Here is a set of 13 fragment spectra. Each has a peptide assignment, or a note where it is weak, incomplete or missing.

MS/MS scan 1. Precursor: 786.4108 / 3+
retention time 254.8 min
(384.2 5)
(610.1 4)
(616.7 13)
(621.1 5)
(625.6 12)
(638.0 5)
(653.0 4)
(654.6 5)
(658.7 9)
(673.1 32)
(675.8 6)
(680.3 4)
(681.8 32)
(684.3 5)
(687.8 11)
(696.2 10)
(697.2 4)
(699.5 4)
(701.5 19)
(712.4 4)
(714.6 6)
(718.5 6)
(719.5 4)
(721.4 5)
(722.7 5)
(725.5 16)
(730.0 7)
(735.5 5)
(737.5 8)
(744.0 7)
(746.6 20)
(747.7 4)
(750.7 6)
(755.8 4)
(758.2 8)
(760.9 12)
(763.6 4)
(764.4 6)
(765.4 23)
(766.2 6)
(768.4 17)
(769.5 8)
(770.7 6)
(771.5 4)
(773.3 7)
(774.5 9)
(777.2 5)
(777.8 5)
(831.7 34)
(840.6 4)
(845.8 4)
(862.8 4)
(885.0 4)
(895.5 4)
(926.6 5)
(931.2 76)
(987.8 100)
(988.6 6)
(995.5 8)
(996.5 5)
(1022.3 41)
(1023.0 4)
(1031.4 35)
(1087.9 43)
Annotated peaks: 384.2 (y3), 696.2 (y6), 995.5 (y9), 758.2 (b6), 625.6 (b10++), 681.8 (b11++), 746.6 (b12++), 831.7 (b14++), 931.2 (b16++), 987.8 (b17++), 1031.4 (b18++), 673.1 (b11-H2O++), 737.5 (b12-H2O++), 1022.3 (b18-H2O++), 697.2 (y6 13C), 996.5 (y9 13C)
Best candidate: [TMT6plex]-GIGTVTFEQSIEAVQAISMF [60%]
Measured neutral mass: 2356.211 Da

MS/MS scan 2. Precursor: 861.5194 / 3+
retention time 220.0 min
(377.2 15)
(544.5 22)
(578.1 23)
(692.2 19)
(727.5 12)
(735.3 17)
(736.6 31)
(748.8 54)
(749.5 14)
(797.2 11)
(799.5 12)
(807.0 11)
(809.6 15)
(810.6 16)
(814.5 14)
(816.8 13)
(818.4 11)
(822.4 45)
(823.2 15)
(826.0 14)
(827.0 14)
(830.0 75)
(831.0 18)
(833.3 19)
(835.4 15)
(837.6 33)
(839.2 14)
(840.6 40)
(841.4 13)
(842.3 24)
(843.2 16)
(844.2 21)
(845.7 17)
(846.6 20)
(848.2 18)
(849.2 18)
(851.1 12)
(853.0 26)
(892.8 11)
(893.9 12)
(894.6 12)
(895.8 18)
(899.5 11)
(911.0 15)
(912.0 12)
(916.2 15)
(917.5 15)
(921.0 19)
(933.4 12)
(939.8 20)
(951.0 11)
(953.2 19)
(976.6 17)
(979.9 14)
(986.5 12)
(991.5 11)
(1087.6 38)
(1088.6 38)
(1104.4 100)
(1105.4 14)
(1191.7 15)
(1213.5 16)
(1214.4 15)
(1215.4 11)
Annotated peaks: none made
Best candidate: unknown
Measured neutral mass: 2581.536 Da

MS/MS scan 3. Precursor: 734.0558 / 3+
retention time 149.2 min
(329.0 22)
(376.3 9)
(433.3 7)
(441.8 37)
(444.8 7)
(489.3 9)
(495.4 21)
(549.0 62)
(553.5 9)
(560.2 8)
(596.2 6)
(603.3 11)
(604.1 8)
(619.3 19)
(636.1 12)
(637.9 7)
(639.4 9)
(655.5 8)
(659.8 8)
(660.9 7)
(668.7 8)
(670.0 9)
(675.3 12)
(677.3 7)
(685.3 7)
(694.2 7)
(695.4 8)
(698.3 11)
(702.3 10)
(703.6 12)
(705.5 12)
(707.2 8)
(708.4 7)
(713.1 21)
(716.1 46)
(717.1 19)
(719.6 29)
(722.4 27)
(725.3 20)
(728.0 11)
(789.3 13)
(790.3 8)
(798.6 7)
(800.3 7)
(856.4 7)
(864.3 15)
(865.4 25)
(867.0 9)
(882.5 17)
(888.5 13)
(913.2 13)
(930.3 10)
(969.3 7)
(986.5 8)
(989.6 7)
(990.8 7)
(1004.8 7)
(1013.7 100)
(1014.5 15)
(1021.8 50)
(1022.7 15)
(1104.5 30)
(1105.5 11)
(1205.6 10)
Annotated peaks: 882.5 (y7), 441.8 (y7++), 549.0 (y9++), 675.3 (b4), 789.3 (b5), 888.5 (b6), 989.6 (b7), 495.4 (b7++), 1104.5 (b8), 1205.6 (b9), 603.3 (b9++), 659.8 (b10++), 1013.7 (b16++), 639.4 (y5-NH3), 489.3 (y8-H2O++), 728.0 (parent-H2O+++), 790.3 (b5 13C), 1105.5 (b8 13C)
Best candidate: [TMT6plex]-IC[Carbamidomethyl]TANVTDTIPEPLRDR [99%]
Measured neutral mass: 2199.146 Da

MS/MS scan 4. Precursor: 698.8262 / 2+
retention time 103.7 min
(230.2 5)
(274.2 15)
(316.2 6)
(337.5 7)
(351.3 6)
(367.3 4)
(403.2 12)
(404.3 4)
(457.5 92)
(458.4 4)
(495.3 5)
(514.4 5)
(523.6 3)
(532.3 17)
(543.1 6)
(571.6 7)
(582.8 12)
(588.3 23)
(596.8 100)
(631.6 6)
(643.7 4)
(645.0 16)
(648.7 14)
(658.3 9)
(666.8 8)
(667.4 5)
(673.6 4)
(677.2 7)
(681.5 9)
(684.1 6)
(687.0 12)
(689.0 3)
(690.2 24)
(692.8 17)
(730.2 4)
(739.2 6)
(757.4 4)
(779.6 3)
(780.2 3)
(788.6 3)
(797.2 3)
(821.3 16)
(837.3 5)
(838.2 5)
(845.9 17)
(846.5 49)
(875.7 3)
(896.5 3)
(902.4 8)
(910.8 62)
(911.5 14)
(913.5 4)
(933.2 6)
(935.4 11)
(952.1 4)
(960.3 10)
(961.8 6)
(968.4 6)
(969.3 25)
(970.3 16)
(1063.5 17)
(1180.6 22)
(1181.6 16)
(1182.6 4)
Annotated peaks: 739.2 (y5), 902.4 (y6), 367.3 (b1), 495.3 (b2), 658.3 (b3), 821.3 (b4), 935.4 (b5), 1063.5 (b6), 532.3 (b6++), 596.8 (b7++), 316.2 (y2-H2O), 690.2 (parent-H2O++)
Best candidate: [TMT6plex]-HQYYNQEW [99%]
Measured neutral mass: 1395.638 Da

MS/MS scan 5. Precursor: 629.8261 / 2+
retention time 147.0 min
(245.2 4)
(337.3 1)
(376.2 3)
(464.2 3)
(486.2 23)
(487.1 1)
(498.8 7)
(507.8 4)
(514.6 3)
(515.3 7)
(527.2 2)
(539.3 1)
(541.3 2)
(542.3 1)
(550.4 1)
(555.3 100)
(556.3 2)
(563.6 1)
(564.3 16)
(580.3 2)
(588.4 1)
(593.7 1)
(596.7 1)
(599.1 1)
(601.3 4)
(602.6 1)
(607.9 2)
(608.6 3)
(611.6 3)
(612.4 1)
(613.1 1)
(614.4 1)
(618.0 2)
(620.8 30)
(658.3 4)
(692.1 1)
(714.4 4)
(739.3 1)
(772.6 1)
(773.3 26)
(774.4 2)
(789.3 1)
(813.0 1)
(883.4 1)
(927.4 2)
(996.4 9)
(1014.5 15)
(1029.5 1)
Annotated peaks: 245.2 (y2), 486.2 (y5), 601.3 (y6), 658.3 (b4), 773.3 (b5), 1014.5 (b8), 996.4 (b8-H2O), 620.8 (parent-H2O++), 487.1 (y5 13C), 774.4 (b5 13C)
Best candidate: [TMT6plex]-GQNEDPGSLL [75%]
Measured neutral mass: 1257.638 Da

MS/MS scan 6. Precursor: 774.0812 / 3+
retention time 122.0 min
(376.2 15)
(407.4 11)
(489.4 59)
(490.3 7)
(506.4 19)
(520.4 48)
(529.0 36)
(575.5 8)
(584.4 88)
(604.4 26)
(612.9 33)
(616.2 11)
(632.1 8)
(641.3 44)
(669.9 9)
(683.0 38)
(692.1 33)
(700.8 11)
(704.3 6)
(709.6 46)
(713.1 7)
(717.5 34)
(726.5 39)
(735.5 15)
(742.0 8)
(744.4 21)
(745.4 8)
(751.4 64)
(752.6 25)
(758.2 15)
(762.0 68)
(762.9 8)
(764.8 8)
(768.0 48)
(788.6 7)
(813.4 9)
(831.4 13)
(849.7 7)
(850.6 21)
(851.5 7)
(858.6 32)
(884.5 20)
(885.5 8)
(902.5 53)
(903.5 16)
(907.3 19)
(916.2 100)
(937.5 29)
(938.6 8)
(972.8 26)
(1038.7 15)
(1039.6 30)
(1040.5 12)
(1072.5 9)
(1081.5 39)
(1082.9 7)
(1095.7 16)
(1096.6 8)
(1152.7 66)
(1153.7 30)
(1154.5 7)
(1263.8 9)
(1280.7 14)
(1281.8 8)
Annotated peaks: 376.2 (y1), 489.4 (y2), 604.4 (y3), 751.4 (y4), 850.6 (y5), 937.5 (y6), 1038.7 (y7), 1095.7 (y8), 1152.7 (y9), 1280.7 (y10), 709.6 (y11++), 788.6 (y13++), 616.2 (b4), 744.4 (b5), 831.4 (b6), 902.5 (b7), 1039.6 (b8), 520.4 (b8++), 584.4 (b9++), 612.9 (b10++), 692.1 (b12++), 735.5 (b13++), 858.6 (b15++), 916.2 (b16++), 813.4 (b6-H2O), 884.5 (b7-H2O), 575.5 (b9-H2O++), 683.0 (b12-H2O++), 641.3 (b11++ or y10++), 726.5 (b13-H2O++ or b5-H2O), 972.8 (b17++ or y17-NH3++), 768.0 (parent-H2O+++), 490.3 (y2 13C), 745.4 (b5 13C), 752.6 (y4 13C), 851.5 (y5 13C), 903.5 (b7 13C), 938.6 (y6 13C), 1040.5 (b8 13C), 1096.6 (y8 13C), 1153.7 (y9 13C), 1281.8 (y10 13C)
Best candidate: [TMT6plex]-EASVQSAHQGGTSVFDLK[TMT6plex] selected as M+1 [99%]
Measured neutral mass: 2319.222 Da (M+1 peak)

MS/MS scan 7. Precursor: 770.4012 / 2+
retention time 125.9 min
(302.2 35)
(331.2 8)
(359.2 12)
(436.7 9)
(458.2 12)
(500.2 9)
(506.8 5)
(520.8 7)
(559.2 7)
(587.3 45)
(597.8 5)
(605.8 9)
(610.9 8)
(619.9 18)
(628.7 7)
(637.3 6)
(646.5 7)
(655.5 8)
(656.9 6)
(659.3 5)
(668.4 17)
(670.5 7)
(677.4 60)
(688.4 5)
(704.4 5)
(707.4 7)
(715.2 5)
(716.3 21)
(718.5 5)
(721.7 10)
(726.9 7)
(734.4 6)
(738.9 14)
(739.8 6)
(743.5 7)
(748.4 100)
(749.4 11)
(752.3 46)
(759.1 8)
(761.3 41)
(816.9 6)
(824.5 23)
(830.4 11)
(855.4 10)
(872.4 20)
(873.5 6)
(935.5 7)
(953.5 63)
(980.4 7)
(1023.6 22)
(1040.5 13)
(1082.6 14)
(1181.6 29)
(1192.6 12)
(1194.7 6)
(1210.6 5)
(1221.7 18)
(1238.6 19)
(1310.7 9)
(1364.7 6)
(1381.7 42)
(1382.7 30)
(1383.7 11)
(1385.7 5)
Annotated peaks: 302.2 (y2), 500.2 (y4), 668.4 (y6), 824.5 (y7), 953.5 (y8), 1082.6 (y9), 1181.6 (y10), 359.2 (b1), 458.2 (b2), 587.3 (b3), 716.3 (b4), 872.4 (b5), 436.7 (b5++), 1040.5 (b7), 520.8 (b7++), 1238.6 (b9), 619.9 (b9++), 935.5 (y8-H2O), 855.4 (b5-NH3), 1023.6 (b7-NH3), 1221.7 (b9-NH3), 331.2 (a1), 559.2 (a3), 688.4 (a4), 1210.6 (a9), 761.3 (parent-H2O++), 873.5 (b5 13C)
Best candidate: [TMT6plex]-EVEERPAPTPW [99%]
Measured neutral mass: 1538.788 Da

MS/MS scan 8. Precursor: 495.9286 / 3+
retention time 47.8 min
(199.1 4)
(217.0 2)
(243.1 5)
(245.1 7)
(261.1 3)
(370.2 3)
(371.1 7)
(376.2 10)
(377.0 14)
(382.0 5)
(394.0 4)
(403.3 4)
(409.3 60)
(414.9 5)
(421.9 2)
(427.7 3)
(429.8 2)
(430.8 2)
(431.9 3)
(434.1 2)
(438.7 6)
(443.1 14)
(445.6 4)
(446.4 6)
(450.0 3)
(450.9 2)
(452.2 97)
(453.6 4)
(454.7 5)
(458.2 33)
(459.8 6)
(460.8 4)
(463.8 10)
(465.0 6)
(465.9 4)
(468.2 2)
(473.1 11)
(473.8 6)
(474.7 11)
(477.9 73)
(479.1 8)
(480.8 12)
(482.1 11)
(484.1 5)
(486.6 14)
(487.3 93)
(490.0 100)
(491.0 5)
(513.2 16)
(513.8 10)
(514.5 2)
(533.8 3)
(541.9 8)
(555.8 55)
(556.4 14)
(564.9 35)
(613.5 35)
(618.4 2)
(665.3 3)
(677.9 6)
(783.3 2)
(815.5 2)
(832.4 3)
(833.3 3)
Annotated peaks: 261.1 (y2), 376.2 (y3), 513.2 (y4), 555.8 (b7++), 613.5 (b8++), 409.3 (b8+++), 452.2 (b9+++), 243.1 (y2-H2O), 490.0 (parent-H2O+++)
Best candidate: [TMT6plex]-RQPQPHHN[Deamidated]EL [95%]
Measured neutral mass: 1484.764 Da

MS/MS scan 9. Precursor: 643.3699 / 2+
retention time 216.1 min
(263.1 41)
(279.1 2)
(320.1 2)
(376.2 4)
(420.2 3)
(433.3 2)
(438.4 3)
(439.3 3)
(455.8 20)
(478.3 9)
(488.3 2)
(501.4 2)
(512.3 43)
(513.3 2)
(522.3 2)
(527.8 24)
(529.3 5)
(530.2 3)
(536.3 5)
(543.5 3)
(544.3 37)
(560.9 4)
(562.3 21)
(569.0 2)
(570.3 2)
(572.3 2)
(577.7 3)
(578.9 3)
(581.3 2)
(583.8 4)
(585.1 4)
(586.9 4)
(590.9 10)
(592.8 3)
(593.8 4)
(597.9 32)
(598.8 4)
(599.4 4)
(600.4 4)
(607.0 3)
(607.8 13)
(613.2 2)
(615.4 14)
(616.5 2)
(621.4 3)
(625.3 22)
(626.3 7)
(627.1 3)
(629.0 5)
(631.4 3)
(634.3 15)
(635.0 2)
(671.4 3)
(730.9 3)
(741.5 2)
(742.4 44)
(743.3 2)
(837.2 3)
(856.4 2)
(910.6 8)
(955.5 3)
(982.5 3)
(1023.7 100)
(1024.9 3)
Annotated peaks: 263.1 (y2), 376.2 (y3), 544.3 (y5), 615.4 (y6), 529.3 (b3), 600.4 (b4), 671.4 (b5), 742.4 (b6), 910.6 (b8), 1023.7 (b9), 501.4 (a3), 572.3 (a4), 634.3 (parent-H2O++), 616.5 (y6 13C), 743.3 (b6 13C), 1024.9 (b9 13C)
Best candidate: [TMT6plex]-EVAAAAPALPF [99%]
Measured neutral mass: 1284.725 Da

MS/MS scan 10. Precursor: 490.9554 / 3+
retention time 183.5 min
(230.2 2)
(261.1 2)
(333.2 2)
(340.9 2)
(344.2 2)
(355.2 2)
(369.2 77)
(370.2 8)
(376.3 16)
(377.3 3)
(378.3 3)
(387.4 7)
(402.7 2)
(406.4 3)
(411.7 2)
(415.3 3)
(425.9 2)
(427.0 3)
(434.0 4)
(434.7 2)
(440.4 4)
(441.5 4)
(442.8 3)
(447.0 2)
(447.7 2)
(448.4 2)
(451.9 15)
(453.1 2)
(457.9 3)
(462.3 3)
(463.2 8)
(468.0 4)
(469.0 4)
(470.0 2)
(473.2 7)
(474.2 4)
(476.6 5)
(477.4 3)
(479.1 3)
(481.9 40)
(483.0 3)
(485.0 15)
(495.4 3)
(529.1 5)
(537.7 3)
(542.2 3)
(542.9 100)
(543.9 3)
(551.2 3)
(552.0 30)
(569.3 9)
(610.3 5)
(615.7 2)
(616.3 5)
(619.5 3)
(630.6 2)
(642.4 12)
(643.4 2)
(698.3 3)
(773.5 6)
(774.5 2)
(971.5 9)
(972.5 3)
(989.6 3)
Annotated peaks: 369.2 (y3), 569.3 (y5), 698.3 (y6), 415.3 (y7++), 642.4 (b4), 773.5 (b5), 451.9 (b6++), 989.6 (b7), 495.4 (b7++), 552.0 (b8++), 971.5 (b7-H2O), 542.9 (b8-H2O++), 485.0 (parent-H2O+++), 370.2 (y3 13C), 643.4 (b4 13C), 774.5 (b5 13C), 972.5 (b7-H2O 13C)
Best candidate: [TMT6plex]-VSILMESIPPR [99%]
Measured neutral mass: 1469.844 Da

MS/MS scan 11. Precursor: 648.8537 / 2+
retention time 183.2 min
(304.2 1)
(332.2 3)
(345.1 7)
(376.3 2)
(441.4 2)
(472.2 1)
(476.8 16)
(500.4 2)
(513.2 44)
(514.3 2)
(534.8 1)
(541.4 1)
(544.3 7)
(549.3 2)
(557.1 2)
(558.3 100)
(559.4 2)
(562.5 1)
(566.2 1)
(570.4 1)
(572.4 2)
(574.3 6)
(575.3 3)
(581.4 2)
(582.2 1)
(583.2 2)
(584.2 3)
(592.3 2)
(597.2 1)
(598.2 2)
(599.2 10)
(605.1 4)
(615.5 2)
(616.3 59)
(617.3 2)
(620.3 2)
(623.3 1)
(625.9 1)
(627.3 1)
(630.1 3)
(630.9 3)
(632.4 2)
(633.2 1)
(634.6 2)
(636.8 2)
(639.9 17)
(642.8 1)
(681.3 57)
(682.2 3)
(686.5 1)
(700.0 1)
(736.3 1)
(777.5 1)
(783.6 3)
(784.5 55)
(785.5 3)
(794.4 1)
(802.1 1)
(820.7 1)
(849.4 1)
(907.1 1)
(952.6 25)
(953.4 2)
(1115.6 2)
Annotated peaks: 345.1 (y2), 513.2 (y4), 584.2 (y5), 681.3 (y6), 616.3 (b4), 784.5 (b6), 952.6 (b8), 1115.6 (b9), 639.9 (parent-H2O++), 514.3 (y4 13C), 617.3 (b4 13C), 682.2 (y6 13C), 785.5 (b6 13C), 953.4 (b8 13C)
Best candidate: [TMT6plex]-SVSIPAPAYY [99%]
Measured neutral mass: 1295.693 Da

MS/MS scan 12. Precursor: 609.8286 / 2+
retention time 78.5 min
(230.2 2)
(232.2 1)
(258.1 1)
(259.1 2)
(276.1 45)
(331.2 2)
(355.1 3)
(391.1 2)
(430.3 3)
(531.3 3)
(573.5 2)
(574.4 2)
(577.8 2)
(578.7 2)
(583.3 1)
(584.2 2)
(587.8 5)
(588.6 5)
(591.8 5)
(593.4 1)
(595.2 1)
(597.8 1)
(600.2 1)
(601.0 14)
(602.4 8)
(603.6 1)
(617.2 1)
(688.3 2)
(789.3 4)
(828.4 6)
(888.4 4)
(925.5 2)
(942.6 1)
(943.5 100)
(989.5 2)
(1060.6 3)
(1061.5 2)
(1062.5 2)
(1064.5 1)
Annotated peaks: 276.1 (y2), 391.1 (y3), 789.3 (y7), 888.4 (y8), 331.2 (b1), 430.3 (b2), 531.3 (b3), 602.4 (b4), 828.4 (b6), 943.5 (b7), 259.1 (y2-NH3), 925.5 (b7-H2O), 601.0 (parent-H2O++), 603.6 (b4 13C)
Best candidate: [TMT6plex]-TVTAPEDTR [99%]
Measured neutral mass: 1217.643 Da

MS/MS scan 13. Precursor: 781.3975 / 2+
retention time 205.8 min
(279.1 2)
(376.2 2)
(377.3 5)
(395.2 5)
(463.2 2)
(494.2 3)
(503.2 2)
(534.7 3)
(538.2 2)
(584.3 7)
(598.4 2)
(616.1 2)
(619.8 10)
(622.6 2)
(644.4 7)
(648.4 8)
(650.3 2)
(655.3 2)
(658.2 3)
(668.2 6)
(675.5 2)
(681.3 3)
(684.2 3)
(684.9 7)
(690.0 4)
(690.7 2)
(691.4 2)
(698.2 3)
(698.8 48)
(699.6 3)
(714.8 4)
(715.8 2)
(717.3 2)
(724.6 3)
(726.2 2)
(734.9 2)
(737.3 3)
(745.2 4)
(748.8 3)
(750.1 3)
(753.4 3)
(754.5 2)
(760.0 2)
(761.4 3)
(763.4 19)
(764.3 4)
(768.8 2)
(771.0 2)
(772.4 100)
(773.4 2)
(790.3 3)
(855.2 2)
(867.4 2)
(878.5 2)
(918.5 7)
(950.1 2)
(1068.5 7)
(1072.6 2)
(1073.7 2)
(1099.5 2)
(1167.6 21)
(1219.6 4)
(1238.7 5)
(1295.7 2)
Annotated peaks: 395.2 (y4), 494.2 (y5), 763.4 (y8), 1219.6 (y12), 1068.5 (b8), 1167.6 (b9), 1238.7 (b10), 1295.7 (b11), 377.3 (y4-H2O), 648.4 (y7-H2O), 772.4 (parent-H2O++), 764.3 (y8 13C)
Best candidate: [TMT6plex]-LPDEDPTAVAGTF [99%]
Measured neutral mass: 1560.780 Da

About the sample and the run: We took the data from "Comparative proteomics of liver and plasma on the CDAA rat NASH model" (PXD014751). The sample was sourced from Rattus norvegicus. Sample conditions: strain: Han Wistar (RjHan:WI); time: 12 weeks on diet; diet: CDAA and CSAA animals mixed in one TMT plex. Enzymatic digestion was performed using trypsin. Note that the data were acquired on Orbitrap Fusion Lumos with CID fragmentation. Fragments were measured at unit resolution, so match them within 0.5 m/z.